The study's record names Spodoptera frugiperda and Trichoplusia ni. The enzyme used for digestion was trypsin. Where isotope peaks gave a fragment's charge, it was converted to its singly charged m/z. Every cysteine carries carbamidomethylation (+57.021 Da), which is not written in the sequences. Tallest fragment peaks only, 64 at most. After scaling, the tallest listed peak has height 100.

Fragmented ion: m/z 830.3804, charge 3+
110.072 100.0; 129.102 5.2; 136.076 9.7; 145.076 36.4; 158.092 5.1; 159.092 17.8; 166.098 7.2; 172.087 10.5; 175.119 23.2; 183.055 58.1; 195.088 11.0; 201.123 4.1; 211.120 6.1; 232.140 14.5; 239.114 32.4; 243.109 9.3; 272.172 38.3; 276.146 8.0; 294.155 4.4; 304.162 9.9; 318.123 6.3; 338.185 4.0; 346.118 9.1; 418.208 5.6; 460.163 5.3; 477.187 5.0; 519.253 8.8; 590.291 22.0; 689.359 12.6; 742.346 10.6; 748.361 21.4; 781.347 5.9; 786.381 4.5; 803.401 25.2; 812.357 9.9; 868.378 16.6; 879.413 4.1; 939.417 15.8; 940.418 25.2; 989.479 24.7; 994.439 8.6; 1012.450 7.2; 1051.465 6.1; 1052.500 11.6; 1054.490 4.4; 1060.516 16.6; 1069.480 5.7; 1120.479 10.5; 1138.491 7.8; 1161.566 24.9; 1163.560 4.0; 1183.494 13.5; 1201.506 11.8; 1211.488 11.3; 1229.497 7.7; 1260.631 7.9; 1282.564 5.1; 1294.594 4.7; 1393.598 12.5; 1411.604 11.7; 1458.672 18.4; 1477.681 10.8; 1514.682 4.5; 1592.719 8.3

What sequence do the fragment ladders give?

Converting the precursor at m/z 830.3804 (3+) to neutral mass gives 2488.119 Da.

Beginning at water plus a proton (19.018), read the y ions from the C-terminus:
y1 175.119: +156.101 = R
y2 232.140: +57.021 = G
y(n) 418.208: +186.068 = maybe W, or A + D, or E + G; order not shown
y(n) 519.253: +101.045 = T
y(n) 590.291: +71.038 = A
y(n) 689.359: +99.068 = V
y(n) 803.401: +114.042 = N
y(n) 989.479: +186.078 = W
y(n) 1060.516: +71.037 = A
y(n) 1161.566: +101.050 = T
y(n) 1260.631: +99.065 = V
y(n) 1477.681: +217.050 = maybe C(+57.02) + G; order not shown
y(n) 1592.719: +115.038 = D
Gap from the last y ion to MH+: 896.41 = residues left unassigned

Stepping through the b ions from the N-terminus, beginning from a proton (1.007):
b2 239.114: +238.107 = maybe H + T; order not shown
b3 338.185: +99.071 = V
b(n) 1012.450: +674.265 = residues left unassigned
b(n) 1069.480: +57.030 = G
b(n) 1229.497: +160.017 = C(+57.02)

Between the cleavages of b 338.185 and y 1592.719, by the precursor mass: 559.23 = residues left unassigned

Together the steps give [238.107 Da]V[559.23 Da]DGCVTAWNVAT[186.068 Da]GR, with each open stretch written as its mass.

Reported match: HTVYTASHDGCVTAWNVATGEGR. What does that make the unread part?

238.107 = HT (calculated 238.107)
559.23 = YTASH (calculated 559.239)
186.068 = GE (calculated 186.064)
Total: 2488.119 Da calculated, 2488.119 Da from the precursor.

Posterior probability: 0.99
Annotation:
* 110.072 = imm(H)
* 136.076 = imm(Y)
* 158.092 = y1-NH3
* 159.092 = imm(W)
* 175.119 = y1
* 201.123 = internal TV
* 211.120 = a2
* 232.140 = y2
* 239.114 = b2
* 338.185 = b3
* 418.208 = y4
* 519.253 = y5
* 590.291 = y6
* 689.359 = y7
* 742.346 = b7-H2O
* 786.381 = y8-NH3
* 803.401 = y8
* 879.413 = b8-H2O
* 989.479 = y9
* 994.439 = b9-H2O
* 1012.450 = b9
* 1051.465 = b10-H2O
* 1060.516 = y10
* 1069.480 = b10
* 1161.566 = y11
* 1201.506 = a11
* 1211.488 = b11-H2O
* 1229.497 = b11
* 1260.631 = y12
* 1411.604 = b13-H2O
* 1477.681 = y14
* 1592.719 = y15